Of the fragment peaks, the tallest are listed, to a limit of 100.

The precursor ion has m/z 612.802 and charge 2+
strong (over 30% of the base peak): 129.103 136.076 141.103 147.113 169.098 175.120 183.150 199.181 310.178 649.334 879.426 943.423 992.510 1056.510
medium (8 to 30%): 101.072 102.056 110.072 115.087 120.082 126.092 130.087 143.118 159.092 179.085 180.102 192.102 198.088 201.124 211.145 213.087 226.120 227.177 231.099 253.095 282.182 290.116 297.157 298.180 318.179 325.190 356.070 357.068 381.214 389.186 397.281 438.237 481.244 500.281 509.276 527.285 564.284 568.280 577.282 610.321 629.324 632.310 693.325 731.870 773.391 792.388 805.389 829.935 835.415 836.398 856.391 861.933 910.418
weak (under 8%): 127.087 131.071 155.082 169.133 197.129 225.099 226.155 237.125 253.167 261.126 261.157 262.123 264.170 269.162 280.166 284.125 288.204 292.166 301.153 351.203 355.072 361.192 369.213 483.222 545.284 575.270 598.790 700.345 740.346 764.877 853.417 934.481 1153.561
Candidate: APLSYEEM(+15.99)LR (confident, 99%)
Molecular formula: C53H85N13O18S
Calculated monoisotopic mass: 1223.5856 Da
Bonds covered: 8 of 9
Specificity: one end was not made by the enzyme
Annotated peaks: imm. E 102.056, imm. Y 136.076, a2 141.103, b2 169.098, y1 175.120, b3-H2O 264.170, int(PLS-H2O) 280.166, b3 282.182, y2 288.204, int(PLS) 298.180, b4-H2O 351.203, b4 369.213, y4-CH4SO 500.281, y9-CH4SO^2+ 545.284, y4 564.284, y9-H2O^2+ 568.280, y9^2+ 577.282, y5-CH4SO 629.324, y5 693.325, y6-CH4SO 792.388, y6 856.391, y7-CH4SO 879.426, y7 943.423, y8-CH4SO 992.510, y8 1056.510, y9 1153.561

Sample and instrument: Taxon: Zea mays. Qualitative survey of lysine malonylation in maize young leaves. Leaf protein pooled from three plants was digested, fractionated and enriched with an anti-malonyllysine antibody, then analysed by LC-MS/MS to map malonylation sites; there is no comparison between conditions. Recorded for this sample: strain: Qingnong-11; material: young leaves; time: four-leaf stage; setting: greenhouse, 25 °C; extract: anti-malonyllysine antibody enrichment of tryptic peptides. The proteins were cleaved with trypsin. The mass spectrometer used was Q Exactive Plus, with HCD as the fragmentation method.